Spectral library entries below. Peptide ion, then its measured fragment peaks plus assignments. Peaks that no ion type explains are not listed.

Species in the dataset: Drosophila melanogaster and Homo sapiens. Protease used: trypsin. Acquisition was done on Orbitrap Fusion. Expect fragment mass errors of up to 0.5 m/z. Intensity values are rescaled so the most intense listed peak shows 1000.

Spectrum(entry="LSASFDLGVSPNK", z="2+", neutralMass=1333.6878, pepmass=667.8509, mass_to_charge=np.array([120.09, 129.12, 147.10, 173.13, 183.11, 201.16, 243.15, 254.12, 261.13, 272.20, 341.20, 358.20, 445.21, 446.22, 601.23, 602.15, 714.34, 829.37, 830.37, 976.44, 1063.42, 1064.37, 1134.47]), intensity=np.array([1000, 467, 277, 285, 327, 414, 289, 579, 669, 155, 184, 495, 626, 156, 446, 210, 353, 379, 198, 297, 338, 204, 274]), assignment=["Imm-F", "y1-H2O", "y1", "a2", "b2-H2O", "b2", "y2-H2O", "b3-H2O", "y2", "b3", "b4-H2O or y3-NH3", "y3", "y4", "y4 M+1", "y6", "y6 M+1", "y7", "y8", "y8 M+1", "y9", "y10", "y10 M+1", "y11"])
Confidence: very strong, 99%

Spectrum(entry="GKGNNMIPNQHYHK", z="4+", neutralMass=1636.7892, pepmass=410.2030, mass_to_charge=np.array([129.06, 136.05, 147.09, 186.10, 284.25, 340.04, 413.73, 447.11, 453.28, 462.27, 471.18, 585.08, 602.10, 603.12, 712.20, 826.23, 827.21, 923.26]), intensity=np.array([341, 79, 210, 94, 263, 151, 146, 171, 306, 1000, 203, 245, 275, 131, 62, 193, 78, 64]), assignment=["y1-H2O", "Imm-Y", "y1", "b2", "y2", "b4-NH3", "y6²⁺", "y3", "b5-H2O or y7-H2O²⁺", "y7²⁺", "b5", "b6-NH3", "b6", "b6 M+1", "y5", "y6", "y6 M+1", "y7"])
Confidence: very strong, 99%